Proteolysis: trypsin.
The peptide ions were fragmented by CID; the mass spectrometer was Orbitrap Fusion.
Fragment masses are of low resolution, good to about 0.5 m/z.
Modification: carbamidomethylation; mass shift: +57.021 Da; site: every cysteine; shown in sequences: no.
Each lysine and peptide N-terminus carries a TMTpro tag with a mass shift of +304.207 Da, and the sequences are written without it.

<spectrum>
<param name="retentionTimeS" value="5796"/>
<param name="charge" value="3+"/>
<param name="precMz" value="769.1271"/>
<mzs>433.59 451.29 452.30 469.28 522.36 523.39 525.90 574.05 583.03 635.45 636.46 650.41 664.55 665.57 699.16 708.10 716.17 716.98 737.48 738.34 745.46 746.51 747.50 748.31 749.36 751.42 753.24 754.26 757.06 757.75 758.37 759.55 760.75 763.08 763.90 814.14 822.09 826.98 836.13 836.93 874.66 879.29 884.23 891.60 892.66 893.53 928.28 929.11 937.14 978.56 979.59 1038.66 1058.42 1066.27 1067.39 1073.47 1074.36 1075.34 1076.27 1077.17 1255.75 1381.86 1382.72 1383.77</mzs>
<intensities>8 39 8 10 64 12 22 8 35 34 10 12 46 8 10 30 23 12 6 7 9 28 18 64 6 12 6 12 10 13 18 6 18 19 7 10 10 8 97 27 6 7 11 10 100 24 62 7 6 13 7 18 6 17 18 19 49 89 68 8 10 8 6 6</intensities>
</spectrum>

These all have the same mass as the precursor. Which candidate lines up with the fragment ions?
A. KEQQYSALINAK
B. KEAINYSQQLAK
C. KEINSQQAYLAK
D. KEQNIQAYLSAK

Best fit: B
Totals of matched b and y ions: 8 for A, 18 for B, 10 for C and 6 for D.

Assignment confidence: 99%
Labelled peaks:
ion	m/z
y(1)+	451.29
y(1)+ isotope	452.30
b(3)++	469.28
y(2)+	522.36
y(2)+ isotope	523.39
b(4)++	525.90
b(5)++	583.03
y(3)+	635.45
y(3)+ isotope	636.46
b(6)++	664.55
b(7)++	708.10
b(1)+	737.48
y(4)-H2O+	745.46
y(4)-NH3+	746.51
b(9)-H2O++	826.98
b(9)++	836.13
y(5)-NH3+	874.66
y(5)+	891.60
b(10)++	892.66
b(11)++	928.28
y(6)+	978.56
y(6)+ isotope	979.59
y(8)+	1255.75